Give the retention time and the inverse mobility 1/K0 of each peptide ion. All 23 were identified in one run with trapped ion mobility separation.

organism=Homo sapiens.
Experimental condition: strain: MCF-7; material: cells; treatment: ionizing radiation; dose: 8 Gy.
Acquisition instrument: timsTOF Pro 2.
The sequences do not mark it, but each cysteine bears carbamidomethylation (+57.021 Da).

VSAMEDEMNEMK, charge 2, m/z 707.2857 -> 1/K0 0.990, RT 23.9 min
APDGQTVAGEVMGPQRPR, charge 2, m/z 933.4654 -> 1/K0 1.171, RT 20.0 min
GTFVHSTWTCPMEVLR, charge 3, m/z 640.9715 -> 1/K0 0.868, RT 50.6 min
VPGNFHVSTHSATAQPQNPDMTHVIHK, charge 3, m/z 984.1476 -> 1/K0 1.090, RT 20.7 min
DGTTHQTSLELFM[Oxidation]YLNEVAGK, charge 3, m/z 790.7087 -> 1/K0 0.924, RT 75.2 min
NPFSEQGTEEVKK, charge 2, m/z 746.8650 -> 1/K0 1.039, RT 8.2 min
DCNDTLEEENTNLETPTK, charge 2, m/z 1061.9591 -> 1/K0 1.174, RT 27.0 min
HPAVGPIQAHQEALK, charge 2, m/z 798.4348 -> 1/K0 1.097, RT 9.3 min
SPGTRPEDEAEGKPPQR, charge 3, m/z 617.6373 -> 1/K0 0.903, RT 5.3 min
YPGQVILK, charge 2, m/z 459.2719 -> 1/K0 0.815, RT 21.6 min
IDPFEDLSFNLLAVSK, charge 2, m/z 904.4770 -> 1/K0 1.135, RT 84.5 min
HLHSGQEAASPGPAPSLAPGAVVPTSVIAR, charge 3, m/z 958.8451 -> 1/K0 1.043, RT 43.1 min
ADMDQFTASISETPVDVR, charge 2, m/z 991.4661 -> 1/K0 1.151, RT 55.5 min
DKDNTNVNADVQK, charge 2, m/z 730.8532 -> 1/K0 0.981, RT 4.9 min
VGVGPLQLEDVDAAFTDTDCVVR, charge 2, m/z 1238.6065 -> 1/K0 1.318, RT 78.6 min
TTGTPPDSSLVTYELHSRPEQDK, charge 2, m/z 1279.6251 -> 1/K0 1.292, RT 28.6 min
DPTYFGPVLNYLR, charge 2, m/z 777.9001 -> 1/K0 1.046, RT 76.4 min
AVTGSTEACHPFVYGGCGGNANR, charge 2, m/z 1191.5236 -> 1/K0 1.283, RT 17.4 min
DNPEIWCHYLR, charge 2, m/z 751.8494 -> 1/K0 1.042, RT 40.5 min
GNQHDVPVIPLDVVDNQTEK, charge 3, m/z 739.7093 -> 1/K0 0.912, RT 47.7 min
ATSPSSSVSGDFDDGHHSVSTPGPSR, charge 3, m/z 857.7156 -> 1/K0 0.975, RT 15.6 min
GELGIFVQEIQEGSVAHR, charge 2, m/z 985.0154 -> 1/K0 1.244, RT 57.3 min
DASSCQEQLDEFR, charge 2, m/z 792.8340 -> 1/K0 1.026, RT 26.1 min